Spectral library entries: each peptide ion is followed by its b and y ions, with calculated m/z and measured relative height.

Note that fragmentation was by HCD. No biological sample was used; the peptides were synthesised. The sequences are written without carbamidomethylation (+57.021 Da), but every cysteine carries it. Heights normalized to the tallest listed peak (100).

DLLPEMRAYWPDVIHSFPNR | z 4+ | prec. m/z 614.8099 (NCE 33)
[
175.12/13 (y1);
229.12/100 (b2);
342.20/8 (b3);
379.19/64 (y6++);
386.21/17 (y3);
435.73/11 (y7++);
485.27/15 (y8++);
533.28/23 (y4);
591.31/23 (y10++);
620.32/84 (y5);
630.31/17 (y15+++);
673.33/6 (y16+++);
684.35/6 (y11++);
705.68/84 (y17+++);
743.37/17 (y18+++);
744.35/8 (b12++);
757.37/75 (y6);
870.46/22 (y7);
969.53/7 (y8);
1009.49/4 (y16++);
1084.54/5 (b18++);
1084.55/5 (y9);
1181.61/8 (y10)
]

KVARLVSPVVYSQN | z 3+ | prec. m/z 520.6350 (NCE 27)
[
133.06/57 (y1);
228.17/1 (b2);
261.12/7 (y2);
334.23/1 (b6++);
348.15/6 (y3);
377.75/2 (b7++);
426.28/5 (b8++);
455.31/1 (b4);
475.81/42 (b9++);
511.21/3 (y4);
525.35/100 (b10++);
568.39/1 (b5);
606.88/41 (b11++);
610.28/1 (y5);
650.39/18 (b12++);
667.46/3 (b6);
714.42/10 (b13++);
754.49/3 (b7);
950.61/9 (b9);
1049.68/12 (b10);
1212.75/1 (b11);
1299.78/1 (b12)
]

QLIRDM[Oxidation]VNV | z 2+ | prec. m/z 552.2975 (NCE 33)
[
118.09/35 (y1);
232.13/100 (y2);
242.15/38 (b2);
387.20/20 (b6++);
436.74/9 (b7++);
493.76/24 (b8++);
626.36/27 (b5);
749.36/22 (y6);
773.40/62 (b6);
862.45/91 (y7);
872.47/66 (b7);
975.53/22 (y8);
986.51/38 (b8)
]

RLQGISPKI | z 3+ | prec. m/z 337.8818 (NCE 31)
[
132.10/2 (y1);
179.13/4 (y3++);
199.63/8 (b3++);
222.64/3 (y4++);
228.14/1 (b4++);
260.20/38 (y2);
270.19/44 (b2);
357.25/31 (y3);
398.25/27 (b3);
444.28/31 (y4);
455.27/100 (b4);
568.36/4 (b5);
614.39/2 (y6)
]

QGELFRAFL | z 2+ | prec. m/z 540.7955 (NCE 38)
[
132.10/24 (y1);
186.09/11 (b2);
279.17/11 (y2);
315.13/12 (b3);
401.71/3 (b7++);
475.25/33 (b8++);
506.31/36 (y4);
653.38/100 (y5);
731.38/3 (b6);
766.46/60 (y6);
802.42/2 (b7);
895.50/32 (y7);
952.53/38 (y8)
]

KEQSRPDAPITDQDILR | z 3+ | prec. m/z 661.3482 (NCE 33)
[
175.12/31 (y1);
258.14/7 (b2);
288.20/8 (y2);
315.17/4 (b5++);
401.29/41 (y3);
421.21/40 (b7++);
430.73/1 (y7++);
456.73/20 (b8++);
505.26/38 (b9++);
516.31/18 (y4);
535.80/9 (y9++);
561.80/16 (b10++);
612.32/8 (b11++);
629.34/11 (b5);
644.37/60 (y5);
669.84/8 (b12++);
726.39/3 (b6);
733.87/2 (b13++);
755.40/5 (y13++);
759.40/39 (y6);
791.38/10 (b14++);
798.92/20 (y14++);
841.42/23 (b7);
847.92/2 (b15++);
860.45/98 (y7);
862.95/63 (y15++);
912.45/26 (b8);
927.47/100 (y16++);
973.53/21 (y8);
1070.58/23 (y9);
1122.59/7 (b10);
1141.62/30 (y10);
1223.64/2 (b11);
1256.65/1 (y11);
1338.66/2 (b12);
1353.70/8 (y12)
]

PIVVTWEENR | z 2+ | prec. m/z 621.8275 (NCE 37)
[
175.12/62 (y1);
211.14/100 (b2);
289.16/18 (y2);
310.21/27 (b3);
418.20/13 (y3);
547.25/11 (y4);
733.33/19 (y5);
834.37/57 (y6);
933.44/45 (y7);
1032.51/56 (y8);
1145.59/13 (y9)
]

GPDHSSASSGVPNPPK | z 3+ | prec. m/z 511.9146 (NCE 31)
[
147.11/15 (y1);
155.08/9 (b2);
171.11/2 (y3++);
244.17/12 (y2);
276.66/34 (y5++);
341.22/74 (y3);
442.18/6 (b10++);
455.26/3 (y4);
494.20/6 (b5);
552.31/100 (y5);
651.38/6 (y6);
652.27/9 (b7);
708.40/14 (y7);
739.30/5 (b8);
795.44/8 (y8);
826.33/5 (b9);
883.35/36 (b10);
982.42/6 (b11)
]

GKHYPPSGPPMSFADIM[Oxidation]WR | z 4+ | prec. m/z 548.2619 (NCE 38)
[
175.12/100 (y1);
186.12/6 (b2);
311.16/7 (y4++);
340.68/6 (b6++);
361.20/53 (y2);
384.20/4 (b7++);
404.19/5 (y6++);
412.71/62 (b8++);
461.23/84 (b9++);
486.25/50 (b4);
508.23/61 (y3);
509.76/46 (b10++);
575.28/26 (b11++);
583.30/18 (b5);
618.80/23 (b12++);
621.32/51 (y4);
692.33/6 (b13++);
736.34/79 (y5);
807.38/57 (y6);
824.40/33 (b8)
]